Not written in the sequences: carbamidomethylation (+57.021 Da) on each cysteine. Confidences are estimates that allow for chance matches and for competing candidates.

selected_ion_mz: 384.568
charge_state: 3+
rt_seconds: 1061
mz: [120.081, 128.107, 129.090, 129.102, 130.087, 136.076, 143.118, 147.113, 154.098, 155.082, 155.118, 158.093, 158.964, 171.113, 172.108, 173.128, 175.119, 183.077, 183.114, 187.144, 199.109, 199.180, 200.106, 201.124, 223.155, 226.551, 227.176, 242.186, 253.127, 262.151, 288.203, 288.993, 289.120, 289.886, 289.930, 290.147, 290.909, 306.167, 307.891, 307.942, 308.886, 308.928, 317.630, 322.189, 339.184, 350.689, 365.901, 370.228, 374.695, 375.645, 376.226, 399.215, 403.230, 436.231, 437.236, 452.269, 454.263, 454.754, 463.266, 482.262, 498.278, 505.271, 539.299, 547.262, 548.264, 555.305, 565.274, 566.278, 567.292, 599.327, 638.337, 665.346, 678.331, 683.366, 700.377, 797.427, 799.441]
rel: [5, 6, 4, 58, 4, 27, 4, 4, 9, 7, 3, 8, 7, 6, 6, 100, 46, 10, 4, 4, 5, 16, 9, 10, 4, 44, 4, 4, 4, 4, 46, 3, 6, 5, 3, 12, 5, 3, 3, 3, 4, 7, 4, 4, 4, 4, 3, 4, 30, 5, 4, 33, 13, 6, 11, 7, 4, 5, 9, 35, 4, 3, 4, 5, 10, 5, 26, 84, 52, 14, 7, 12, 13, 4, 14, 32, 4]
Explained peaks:
175.12 y1+ +R
262.15 y2+ +S
399.22 y3+ +H
200.11 y3++
498.28 y4+ +V
599.33 y5+ +T
700.38 y6+ +T
350.69 y6++
797.43 y7+ +P
463.27 y8++ +K
227.18 b2+ +II
158.09 y1-NH3+
454.26 y8-H2O++
454.75 y8-NH3++
199.18 a2+
Hits:
* IIKPTTVHSR - firm, 99%
Modified residues: none | Share of listed intensity explained: 21% | Source protein: Ribosomal protein L19 (FOMPIDRAFT_1024798, S8F8X1) | Precursor neutral mass: 1150.682 Da | Termini: one end was not made by the enzyme | Stretches of unproven order: none

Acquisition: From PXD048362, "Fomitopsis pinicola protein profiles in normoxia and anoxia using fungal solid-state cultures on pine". Species of origin: Fomitopsis pinicola. The protease used was trypsin. Spectra were acquired on Orbitrap Exploris 480.